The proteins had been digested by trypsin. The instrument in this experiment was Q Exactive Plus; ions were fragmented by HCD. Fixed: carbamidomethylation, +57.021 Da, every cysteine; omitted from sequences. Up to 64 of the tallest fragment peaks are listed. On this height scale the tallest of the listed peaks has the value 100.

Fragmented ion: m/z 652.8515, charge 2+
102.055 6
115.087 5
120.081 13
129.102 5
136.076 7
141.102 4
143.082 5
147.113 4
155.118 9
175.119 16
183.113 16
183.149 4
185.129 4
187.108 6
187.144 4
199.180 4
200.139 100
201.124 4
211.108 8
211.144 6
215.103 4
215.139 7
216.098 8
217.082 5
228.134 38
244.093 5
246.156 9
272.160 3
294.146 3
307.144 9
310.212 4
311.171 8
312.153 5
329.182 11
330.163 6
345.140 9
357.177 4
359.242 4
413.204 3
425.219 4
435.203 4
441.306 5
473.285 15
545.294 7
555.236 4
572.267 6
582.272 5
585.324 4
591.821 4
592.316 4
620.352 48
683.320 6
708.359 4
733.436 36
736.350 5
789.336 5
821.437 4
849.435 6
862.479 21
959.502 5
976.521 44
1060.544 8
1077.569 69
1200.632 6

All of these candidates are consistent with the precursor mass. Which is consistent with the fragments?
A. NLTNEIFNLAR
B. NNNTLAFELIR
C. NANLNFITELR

Option A: NLTNEIFNLAR.

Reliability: firm
Peak assignments: imm E = 102.055 | imm F = 120.081 | y1 = 175.119 | internal LA = 185.129 | internal LT-CO = 187.144 | a2 = 200.139 | b2-NH3 = 211.108 | internal LT = 215.139 | internal TN = 216.098 | b2 = 228.134 | internal NE = 244.093 | y2 = 246.156 | b3-H2O = 311.171 | b3-NH3 = 312.153 | b3 = 329.182 | internal TNE = 345.140 | internal NEI = 357.177 | y3 = 359.242 | b4-H2O = 425.219 | y4 = 473.285 | b5-NH3 = 555.236 | b5 = 572.267 | y5 = 620.352 | y6 = 733.436 | y7 = 862.479 | y8-NH3 = 959.502 | y8 = 976.521 | y9-NH3 = 1060.544 | y9 = 1077.569